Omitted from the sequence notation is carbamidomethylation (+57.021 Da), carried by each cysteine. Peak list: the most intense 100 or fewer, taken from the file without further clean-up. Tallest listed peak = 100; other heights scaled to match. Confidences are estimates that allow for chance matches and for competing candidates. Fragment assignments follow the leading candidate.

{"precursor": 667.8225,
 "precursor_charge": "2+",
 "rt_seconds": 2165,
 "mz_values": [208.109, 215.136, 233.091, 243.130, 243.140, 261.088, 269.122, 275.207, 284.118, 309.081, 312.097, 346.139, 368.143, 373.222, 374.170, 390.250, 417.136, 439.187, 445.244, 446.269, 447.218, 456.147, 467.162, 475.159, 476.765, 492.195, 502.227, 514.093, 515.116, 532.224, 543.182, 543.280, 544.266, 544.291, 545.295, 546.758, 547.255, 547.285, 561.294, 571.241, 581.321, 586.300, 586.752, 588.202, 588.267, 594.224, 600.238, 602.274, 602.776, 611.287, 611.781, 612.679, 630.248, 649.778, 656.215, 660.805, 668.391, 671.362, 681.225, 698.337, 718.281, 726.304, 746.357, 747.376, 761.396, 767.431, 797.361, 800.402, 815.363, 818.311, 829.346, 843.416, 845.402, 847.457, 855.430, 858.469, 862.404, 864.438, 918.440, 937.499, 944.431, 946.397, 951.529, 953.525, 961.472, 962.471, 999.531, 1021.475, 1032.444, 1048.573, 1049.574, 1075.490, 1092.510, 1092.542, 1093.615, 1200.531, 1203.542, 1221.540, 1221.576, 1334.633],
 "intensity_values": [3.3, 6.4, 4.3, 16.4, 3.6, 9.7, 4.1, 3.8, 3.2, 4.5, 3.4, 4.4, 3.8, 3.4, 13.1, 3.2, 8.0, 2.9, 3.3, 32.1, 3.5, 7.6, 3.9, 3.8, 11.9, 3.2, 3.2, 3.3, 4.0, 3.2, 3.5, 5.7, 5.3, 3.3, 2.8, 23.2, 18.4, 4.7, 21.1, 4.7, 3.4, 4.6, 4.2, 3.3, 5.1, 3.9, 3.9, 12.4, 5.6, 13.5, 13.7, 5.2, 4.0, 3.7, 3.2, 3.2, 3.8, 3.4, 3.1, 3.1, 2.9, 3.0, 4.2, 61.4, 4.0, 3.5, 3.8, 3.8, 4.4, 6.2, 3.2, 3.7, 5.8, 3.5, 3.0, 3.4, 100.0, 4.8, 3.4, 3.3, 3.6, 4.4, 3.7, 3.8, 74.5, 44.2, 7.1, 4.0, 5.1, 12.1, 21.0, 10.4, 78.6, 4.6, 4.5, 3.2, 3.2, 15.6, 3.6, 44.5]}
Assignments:
215.136: a2
243.130: b2
261.088: internal-EM
275.207: y2
346.139: internal-MVD
374.170: b3
417.136: internal-DWD
446.269: y4
543.280: y5-18
544.266: y5-17
546.758: y9^2+
547.255: y9^2+ iso1
561.294: y5
588.267: b5
602.274: y10-18^2+
602.776: y10-18^2+ iso1
611.287: y10^2+
747.376: y6
862.404: y7
944.431: y8-17
946.397: b8
961.472: y8
962.471: y8 iso1
1075.490: y9-17
1092.510: y9
1203.542: y10-18
1221.540: y10
1334.633: precursor
Possible identities: {"IEMVDWDGNKK": "99%"}
Modifications: none
Monoisotopic mass: 1333.6336 Da
Share of listed intensity explained: 67%
Cleavages seen: 9 of 10
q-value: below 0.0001
Order taken from the database: none

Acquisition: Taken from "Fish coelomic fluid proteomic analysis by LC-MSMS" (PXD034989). Peptides were produced with trypsin as the protease. MS used: timsTOF Pro.